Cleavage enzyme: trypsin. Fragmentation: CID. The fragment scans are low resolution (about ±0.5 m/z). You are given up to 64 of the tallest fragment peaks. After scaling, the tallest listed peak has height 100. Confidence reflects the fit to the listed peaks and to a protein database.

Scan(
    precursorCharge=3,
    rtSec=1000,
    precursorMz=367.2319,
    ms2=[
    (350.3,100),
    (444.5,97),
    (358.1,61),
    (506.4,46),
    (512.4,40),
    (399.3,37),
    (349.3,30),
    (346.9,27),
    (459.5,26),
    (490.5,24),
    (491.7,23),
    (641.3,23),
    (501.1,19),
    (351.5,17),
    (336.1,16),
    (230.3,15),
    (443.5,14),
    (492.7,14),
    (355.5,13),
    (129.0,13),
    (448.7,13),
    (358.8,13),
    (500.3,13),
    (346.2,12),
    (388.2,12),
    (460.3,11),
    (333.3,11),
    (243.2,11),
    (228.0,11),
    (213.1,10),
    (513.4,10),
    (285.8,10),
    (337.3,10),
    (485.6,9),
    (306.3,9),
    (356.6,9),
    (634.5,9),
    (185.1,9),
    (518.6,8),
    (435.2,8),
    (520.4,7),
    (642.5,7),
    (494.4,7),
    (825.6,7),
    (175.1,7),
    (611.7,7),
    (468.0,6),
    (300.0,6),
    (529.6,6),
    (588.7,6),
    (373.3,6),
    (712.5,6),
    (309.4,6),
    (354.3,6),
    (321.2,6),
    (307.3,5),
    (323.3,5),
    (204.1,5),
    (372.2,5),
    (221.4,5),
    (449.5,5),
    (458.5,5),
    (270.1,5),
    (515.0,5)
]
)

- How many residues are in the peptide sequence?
  It has 9 residues.

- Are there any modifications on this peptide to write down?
  None.

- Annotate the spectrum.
  230.3 y4(2+) | 270.1 b2 | 321.2 b5(2+) | 388.2 y3 | 399.3 b3 | 459.5 y4 | 494.4 b4-H2O | 512.4 b4 | 513.4 b4 M+1 | 641.3 b5 | 642.5 b5 M+1 | 712.5 b6 | 825.6 b7

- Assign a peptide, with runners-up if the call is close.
  1. RIELEALKK 95%